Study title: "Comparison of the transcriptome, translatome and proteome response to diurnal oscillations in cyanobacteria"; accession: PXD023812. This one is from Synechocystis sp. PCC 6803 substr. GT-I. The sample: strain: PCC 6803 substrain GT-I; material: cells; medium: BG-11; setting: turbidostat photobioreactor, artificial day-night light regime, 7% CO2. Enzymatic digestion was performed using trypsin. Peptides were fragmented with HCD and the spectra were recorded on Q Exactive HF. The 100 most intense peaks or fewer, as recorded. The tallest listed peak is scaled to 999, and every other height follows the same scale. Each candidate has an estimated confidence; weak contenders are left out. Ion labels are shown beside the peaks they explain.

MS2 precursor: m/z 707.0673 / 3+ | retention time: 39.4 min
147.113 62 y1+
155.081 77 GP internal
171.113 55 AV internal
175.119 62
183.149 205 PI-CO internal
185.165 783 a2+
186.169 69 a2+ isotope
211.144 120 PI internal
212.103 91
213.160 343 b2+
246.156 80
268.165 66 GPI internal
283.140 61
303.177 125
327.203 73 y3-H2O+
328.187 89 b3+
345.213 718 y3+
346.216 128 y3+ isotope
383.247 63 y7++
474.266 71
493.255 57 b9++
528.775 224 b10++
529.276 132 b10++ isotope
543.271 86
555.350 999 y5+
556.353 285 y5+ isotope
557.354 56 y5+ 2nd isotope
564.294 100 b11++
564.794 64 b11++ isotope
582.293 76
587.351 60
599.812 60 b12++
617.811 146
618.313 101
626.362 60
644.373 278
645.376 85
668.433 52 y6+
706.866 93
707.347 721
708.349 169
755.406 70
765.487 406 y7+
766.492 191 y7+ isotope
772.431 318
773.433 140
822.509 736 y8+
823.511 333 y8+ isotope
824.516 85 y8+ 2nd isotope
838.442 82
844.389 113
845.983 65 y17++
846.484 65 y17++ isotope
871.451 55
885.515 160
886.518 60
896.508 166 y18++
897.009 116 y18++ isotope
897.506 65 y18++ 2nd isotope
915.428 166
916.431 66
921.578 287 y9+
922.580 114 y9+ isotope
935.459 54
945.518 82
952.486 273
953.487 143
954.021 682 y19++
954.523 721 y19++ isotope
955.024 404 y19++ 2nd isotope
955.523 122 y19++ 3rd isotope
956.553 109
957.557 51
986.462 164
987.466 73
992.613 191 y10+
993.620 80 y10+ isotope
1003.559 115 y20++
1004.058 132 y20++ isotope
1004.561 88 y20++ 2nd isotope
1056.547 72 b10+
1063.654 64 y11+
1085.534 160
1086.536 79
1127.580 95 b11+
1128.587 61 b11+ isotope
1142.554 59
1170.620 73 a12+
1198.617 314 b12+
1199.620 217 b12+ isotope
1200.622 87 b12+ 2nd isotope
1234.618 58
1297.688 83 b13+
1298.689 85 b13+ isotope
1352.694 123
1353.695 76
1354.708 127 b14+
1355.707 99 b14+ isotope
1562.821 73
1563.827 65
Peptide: IVDTANRTNAAAVGPIPLPTK
P(correct): 99%
Modifications: none
Monoisotopic mass: 2118.1797 Da
Error: +0.2 ppm
Explained intensity: 69%
Backbone bonds with an ion: 14 of 20
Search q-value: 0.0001
From protein: Small ribosomal subunit protein uS10 (rpsJ, P74226)
Location: 28-48
Protein's organism: Synechocystis sp.
Order not fixed by the main ion series: A5-N9, P17-L18, P19-T20
Likely co-fragmented peptide: VLQREPDNPNALQGLVEAR (3+, m/z 707.05): 175.119 [y1+] | 246.156 [y2+] | 474.266 [y4+] | 587.351 [y5+] | 626.362 [b5+] | 644.373 [y6+] | 772.431 [y7+] | 838.442 [b7+] | 885.515 [y8+] | 952.486 [b8+] | 956.553 [y9+] | 1234.618 [b11+]